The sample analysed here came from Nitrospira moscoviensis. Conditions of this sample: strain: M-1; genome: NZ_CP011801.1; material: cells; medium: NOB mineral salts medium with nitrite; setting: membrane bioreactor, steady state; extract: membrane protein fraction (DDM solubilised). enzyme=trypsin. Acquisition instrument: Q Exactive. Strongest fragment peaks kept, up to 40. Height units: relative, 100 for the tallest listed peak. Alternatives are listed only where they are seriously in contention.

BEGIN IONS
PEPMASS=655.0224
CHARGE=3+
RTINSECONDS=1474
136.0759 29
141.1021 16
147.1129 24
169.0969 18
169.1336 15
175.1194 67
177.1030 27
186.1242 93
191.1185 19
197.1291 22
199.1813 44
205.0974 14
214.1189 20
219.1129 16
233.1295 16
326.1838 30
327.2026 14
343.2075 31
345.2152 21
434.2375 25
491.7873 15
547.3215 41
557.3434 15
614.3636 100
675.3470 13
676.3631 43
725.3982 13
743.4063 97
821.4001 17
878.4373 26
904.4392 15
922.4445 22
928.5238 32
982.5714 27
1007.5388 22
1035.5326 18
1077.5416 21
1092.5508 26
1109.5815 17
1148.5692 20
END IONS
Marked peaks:
m/z 141.1021: PA-CO internal
m/z 169.0969: PA internal
m/z 175.1194: y1
m/z 177.1030: a2
m/z 186.1242: GK internal
m/z 205.0974: b2
m/z 326.1838: y3-NH3
m/z 343.2075: y3
m/z 557.3434: y5
m/z 614.3636: y6
m/z 675.3470: b12^2
m/z 725.3982: y7-H2O
m/z 743.4063: y7
m/z 821.4001: b7
m/z 904.4392: b8-H2O
m/z 922.4445: b8
m/z 928.5238: y9
m/z 1007.5388: a9
m/z 1035.5326: b9
m/z 1092.5508: b10
Possible peptides: {"GFTDRMITLGKEGTLPAR": "secure"}
Calculated monoisotopic mass: 1962.0357 Da
Precursor error: +4.9 ppm
Intensity explained: 59%
Cleavages seen: 10 of 17
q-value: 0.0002
From protein: Large ribosomal subunit protein bL17 (rplQ, A0A0K2GAN0)
Location: 46-63
Protein's organism: Nitrospira moscoviensis
Measured neutral mass: 1962.045 Da
Order not fixed by the main ion series: G1-F2, T3-I7, T14-L15, P16-A17